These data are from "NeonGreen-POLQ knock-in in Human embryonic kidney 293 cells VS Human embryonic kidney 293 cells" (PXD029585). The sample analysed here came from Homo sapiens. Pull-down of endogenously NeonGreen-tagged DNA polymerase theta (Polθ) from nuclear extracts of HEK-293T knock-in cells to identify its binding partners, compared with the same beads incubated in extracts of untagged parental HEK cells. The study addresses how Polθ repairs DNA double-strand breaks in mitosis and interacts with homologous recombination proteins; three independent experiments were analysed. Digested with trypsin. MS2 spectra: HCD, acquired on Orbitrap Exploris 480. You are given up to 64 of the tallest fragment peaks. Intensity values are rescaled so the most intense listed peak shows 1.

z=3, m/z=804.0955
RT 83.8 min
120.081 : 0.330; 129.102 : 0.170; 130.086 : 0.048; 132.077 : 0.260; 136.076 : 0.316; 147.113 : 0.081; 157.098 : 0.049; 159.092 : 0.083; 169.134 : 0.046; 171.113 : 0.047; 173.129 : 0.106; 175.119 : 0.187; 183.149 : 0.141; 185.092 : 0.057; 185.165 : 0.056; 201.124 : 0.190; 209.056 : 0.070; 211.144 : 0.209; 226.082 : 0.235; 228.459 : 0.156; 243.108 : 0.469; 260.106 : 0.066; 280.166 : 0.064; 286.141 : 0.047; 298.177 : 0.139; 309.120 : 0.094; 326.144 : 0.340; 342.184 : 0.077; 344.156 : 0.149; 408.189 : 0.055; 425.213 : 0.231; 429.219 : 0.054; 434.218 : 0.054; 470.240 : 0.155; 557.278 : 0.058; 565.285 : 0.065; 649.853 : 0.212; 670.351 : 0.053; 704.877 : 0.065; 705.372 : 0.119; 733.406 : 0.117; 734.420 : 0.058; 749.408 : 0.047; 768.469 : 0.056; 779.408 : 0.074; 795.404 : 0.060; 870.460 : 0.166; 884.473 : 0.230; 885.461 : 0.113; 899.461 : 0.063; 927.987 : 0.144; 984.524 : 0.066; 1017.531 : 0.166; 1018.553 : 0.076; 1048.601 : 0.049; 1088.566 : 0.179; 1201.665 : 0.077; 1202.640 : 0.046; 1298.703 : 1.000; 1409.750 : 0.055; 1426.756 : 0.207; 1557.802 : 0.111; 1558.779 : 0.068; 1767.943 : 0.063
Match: NQTVLSPLMQPLAFHSLVMQR, confident, 99%
Modifications: none
Formula: C107H176N30O29S2
Matched intensity: 72%
Cleavages seen: 13 of 20
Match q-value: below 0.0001
Source protein: AT-rich interactive domain-containing protein 5B (ARID5B, Q14865)
Protein's organism: Homo sapiens
Observed mass: 2409.265 Da
Identified fragments: y(11) 1298.703, b(2) 243.108, b(3)-H2O 326.144, imm. F 120.081, b(2)-NH3 226.082, b(4)-H2O 425.213, y(15)^2 884.473, y(11)^2 649.853, int(PL) 211.144, y(12) 1426.756, int(TV) 201.124, y(1) 175.119, y(9) 1088.566, y(7) 870.460, y(8) 1017.531, int(PLMQ) 470.240, b(3) 344.156, y(16)^2 927.987, int(PL-CO) 183.149, int(LSP) 298.177, y(12)-NH3^2 705.372, y(6) 733.406, y(13) 1557.802, int(TV-CO) 173.129, int(PLM) 342.184, y(13)^2 779.408, b(9) 984.524, int(MQ) 260.106, y(12)-H2O^2 704.877, int(LSP-H2O) 280.166, y(15) 1767.943, int(SP) 185.092, y(3) 434.218, int(SPLM) 429.219, int(SP-CO) 157.098